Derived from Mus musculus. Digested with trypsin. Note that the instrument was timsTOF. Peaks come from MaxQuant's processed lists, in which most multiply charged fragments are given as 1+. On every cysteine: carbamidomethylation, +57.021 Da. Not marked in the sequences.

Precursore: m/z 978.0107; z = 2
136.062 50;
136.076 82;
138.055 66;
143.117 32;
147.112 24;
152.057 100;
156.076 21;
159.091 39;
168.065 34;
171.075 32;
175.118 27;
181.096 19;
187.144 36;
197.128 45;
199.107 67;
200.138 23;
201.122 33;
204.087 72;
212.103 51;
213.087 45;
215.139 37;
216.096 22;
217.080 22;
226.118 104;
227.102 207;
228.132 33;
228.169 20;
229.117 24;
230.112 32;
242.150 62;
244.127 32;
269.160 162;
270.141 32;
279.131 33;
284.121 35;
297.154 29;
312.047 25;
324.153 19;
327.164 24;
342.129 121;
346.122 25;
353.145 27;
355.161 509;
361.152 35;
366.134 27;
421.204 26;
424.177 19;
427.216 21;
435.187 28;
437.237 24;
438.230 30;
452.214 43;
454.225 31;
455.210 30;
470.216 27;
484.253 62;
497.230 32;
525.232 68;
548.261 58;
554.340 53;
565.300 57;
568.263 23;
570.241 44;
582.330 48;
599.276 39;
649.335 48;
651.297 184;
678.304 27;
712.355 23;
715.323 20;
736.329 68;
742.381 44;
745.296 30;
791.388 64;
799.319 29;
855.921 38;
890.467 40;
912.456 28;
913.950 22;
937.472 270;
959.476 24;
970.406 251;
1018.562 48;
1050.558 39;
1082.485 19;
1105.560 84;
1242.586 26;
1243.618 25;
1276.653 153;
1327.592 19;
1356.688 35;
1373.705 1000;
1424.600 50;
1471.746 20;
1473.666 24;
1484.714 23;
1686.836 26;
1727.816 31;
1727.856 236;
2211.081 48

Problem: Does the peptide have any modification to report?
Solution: Modifications to report: none.

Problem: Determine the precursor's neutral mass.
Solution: Taking the proton mass 1.00728 off the m/z and then multiplying by 2 gives 1954.007 Da.

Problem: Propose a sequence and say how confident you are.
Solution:
  KVPEQPPELPQLDSQHL (confidence 99%)

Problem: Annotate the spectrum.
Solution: [(228.17, "b2"), (269.16, "y2"), (324.15, "internal PPE"), (355.16, "internal PEQ"), (437.24, "b4-NH3"), (452.21, "internal PEQP"), (484.25, "y4"), (565.30, "b5-NH3"), (582.33, "b5"), (599.28, "y5"), (678.30, "internal PEQPPE"), (712.36, "y6"), (742.38, "y13-H2O^2"), (855.92, "y15-NH3^2"), (912.46, "b16^2"), (913.95, "y16^2"), (937.47, "y8"), (1018.56, "b9"), (1050.56, "y9"), (1276.65, "y11"), (1356.69, "y12-NH3"), (1373.71, "y12"), (1484.71, "y13-NH3"), (1686.84, "b15"), (1727.86, "y15")]